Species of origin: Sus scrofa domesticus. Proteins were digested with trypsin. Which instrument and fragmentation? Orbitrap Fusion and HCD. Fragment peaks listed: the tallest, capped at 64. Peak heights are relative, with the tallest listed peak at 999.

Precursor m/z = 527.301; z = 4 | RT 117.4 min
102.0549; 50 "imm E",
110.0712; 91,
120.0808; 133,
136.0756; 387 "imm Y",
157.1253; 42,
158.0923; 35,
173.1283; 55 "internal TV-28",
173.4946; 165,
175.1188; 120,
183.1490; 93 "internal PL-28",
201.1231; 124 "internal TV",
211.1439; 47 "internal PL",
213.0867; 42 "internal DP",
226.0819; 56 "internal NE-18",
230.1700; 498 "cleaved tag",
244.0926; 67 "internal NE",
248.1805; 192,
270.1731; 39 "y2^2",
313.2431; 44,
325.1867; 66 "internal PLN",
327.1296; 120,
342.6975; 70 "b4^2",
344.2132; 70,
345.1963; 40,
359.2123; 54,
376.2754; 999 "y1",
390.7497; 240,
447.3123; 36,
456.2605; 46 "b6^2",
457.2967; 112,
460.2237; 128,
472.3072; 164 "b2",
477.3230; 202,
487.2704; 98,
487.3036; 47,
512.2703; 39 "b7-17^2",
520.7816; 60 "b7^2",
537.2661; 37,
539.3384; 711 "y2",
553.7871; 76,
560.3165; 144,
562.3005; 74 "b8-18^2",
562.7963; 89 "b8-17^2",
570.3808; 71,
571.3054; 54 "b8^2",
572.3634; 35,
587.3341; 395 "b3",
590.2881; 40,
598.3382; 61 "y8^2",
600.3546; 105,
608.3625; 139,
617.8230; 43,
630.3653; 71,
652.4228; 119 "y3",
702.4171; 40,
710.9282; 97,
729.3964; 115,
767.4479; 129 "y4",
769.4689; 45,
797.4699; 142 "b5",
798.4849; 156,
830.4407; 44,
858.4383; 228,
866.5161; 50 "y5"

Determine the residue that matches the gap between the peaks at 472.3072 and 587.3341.
A residue mass of 115.0269, that of aspartate (D), matches the observed gap of 115.0269.

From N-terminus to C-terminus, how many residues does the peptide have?
Residues: 14.

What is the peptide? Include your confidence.
NK[TMT6plex]DPLNETVVDLYK[TMT6plex] - near certain, 99%

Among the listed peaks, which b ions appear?
b2, b3, b4, b5, b6, b7 and b8.

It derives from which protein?
Myosin-7 (MYH7, P79293), residues 597 to 610; it is shared, with other genes numbering 15.